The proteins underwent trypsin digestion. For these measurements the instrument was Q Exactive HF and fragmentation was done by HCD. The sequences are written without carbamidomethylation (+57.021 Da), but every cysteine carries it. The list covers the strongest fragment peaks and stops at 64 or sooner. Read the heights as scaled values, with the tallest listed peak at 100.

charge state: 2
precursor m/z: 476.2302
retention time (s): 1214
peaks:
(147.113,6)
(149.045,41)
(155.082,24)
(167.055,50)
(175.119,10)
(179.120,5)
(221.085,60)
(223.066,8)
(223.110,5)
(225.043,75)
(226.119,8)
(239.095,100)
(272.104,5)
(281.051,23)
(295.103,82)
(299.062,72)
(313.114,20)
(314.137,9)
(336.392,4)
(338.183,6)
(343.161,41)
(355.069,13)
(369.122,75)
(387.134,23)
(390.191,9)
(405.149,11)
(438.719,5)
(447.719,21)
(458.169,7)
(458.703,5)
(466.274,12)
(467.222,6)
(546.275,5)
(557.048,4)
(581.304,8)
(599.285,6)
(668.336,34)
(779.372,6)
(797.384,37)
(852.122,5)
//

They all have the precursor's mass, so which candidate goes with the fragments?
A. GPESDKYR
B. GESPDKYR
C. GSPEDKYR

Best fit: A
For the b and y ions, the match counts are 8 for A, 5 for B and 5 for C.

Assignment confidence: 99%
Marked peaks: b2 (155.082), y1 (175.119), y2 (338.183), y6-H2O^2 (390.191), y7-H2O^2 (438.719), y7^2 (447.719), y3 (466.274), precursor-H2O^2 (467.222), y4 (581.304), y5 (668.336), y6-H2O (779.372), y6 (797.384)